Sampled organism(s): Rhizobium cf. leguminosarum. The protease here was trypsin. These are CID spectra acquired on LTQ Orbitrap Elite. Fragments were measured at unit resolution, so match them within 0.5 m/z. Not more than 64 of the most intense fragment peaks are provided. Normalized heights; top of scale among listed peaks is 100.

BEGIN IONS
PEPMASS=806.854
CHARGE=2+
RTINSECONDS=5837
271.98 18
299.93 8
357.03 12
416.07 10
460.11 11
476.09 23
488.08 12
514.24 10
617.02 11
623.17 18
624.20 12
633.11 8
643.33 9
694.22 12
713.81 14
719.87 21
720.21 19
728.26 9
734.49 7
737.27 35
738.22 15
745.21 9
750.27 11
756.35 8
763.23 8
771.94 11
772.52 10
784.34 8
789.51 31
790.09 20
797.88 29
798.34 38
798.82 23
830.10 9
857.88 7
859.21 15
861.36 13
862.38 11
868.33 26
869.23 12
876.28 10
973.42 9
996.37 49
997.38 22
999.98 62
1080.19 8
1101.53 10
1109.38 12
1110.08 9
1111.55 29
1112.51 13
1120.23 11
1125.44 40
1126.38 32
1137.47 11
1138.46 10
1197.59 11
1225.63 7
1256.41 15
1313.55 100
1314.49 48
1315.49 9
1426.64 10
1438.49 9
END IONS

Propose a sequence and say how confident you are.
  WLGMEQMNFWDR, 99%

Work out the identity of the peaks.
271.98 (y2-H2O or a2), 357.03 (b3), 460.11 (a4), 476.09 (y3), 488.08 (b4), 623.17 (y4), 713.81 (y11²⁺), 720.21 (y5-NH3), 728.26 (b6-NH3), 737.27 (y5), 738.22 (y5 isotope), 745.21 (b6), 798.34 (p-H2O²⁺), 859.21 (b7-NH3), 868.33 (y6), 869.23 (y6 isotope), 876.28 (b7), 973.42 (b8-NH3), 996.37 (y7), 997.38 (y7 isotope), 1109.38 (a9), 1125.44 (y8), 1126.38 (y8 isotope), 1137.47 (b9), 1138.46 (b9 isotope), 1256.41 (y9), 1313.55 (y10), 1314.49 (y10 isotope), 1426.64 (y11), 1438.49 (b11)

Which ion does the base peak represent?
m/z 1313.55 represents y10, namely the last 10 residues (GMEQMNFWDR), charge 1+.

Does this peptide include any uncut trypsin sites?
None were missed.

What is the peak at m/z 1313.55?
m/z 1313.55 is assigned as y10, that is, the last 10 residues (GMEQMNFWDR), charge 1+.